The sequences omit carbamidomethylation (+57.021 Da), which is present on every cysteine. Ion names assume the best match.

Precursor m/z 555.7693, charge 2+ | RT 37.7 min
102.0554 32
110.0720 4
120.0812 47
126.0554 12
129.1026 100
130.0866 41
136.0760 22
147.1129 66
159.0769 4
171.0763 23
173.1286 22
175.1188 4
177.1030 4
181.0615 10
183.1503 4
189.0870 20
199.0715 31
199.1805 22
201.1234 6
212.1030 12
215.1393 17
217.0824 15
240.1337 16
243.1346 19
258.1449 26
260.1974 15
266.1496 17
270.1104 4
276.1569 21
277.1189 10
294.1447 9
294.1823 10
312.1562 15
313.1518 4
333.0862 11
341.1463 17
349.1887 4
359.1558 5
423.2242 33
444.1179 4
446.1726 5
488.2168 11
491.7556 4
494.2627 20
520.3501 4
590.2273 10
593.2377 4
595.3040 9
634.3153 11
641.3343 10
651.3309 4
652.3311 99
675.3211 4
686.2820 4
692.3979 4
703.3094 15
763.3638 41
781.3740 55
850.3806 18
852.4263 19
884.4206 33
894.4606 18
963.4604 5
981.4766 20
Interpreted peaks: 147.1129 [y(1)], 276.1569 [y(2)], 423.2242 [y(3)], 494.2627 [y(4)], 595.3040 [y(5)], 652.3311 [y(6)], 781.3740 [y(7)], 894.4606 [y(8)], 217.0824 [b(2)], 129.1026 [y(1)-H2O], 130.0866 [y(1)-NH3], 258.1449 [y(2)-H2O], 634.3153 [y(6)-H2O], 763.3638 [y(7)-H2O], 199.0715 [b(2)-H2O], 312.1562 [b(3)-H2O], 102.0554 [a(1)], 189.0870 [a(2)], 159.0769 [int(GT)], 173.1286 [int(SL-CO)], 201.1234 [int(SL)], 215.1393 [int(LE-CO)], 243.1346 [int(LE)], 277.1189 [int(FE)], 359.1558 [int(EGTA)], 120.0812 [imm(F)]
Top candidate: ESLEGTAFEK
Match probability: 99%
Mass error: -0.0 ppm | Bond coverage: 8 of 9 | Source protein: CRISPR-associated Cas3 family helicase (CD630_29780, Q184G8) | Protein's organism: Clostridioides difficile | Residues whose order the peaks leave open: E1-S2

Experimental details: Biological source: Clostridioides difficile 630. Conditions of this sample: strain: 630; material: spores; extract: total spore proteins, urea 8 M. For digestion, trypsin was used. Instrument: Q Exactive HF; fragmentation: HCD.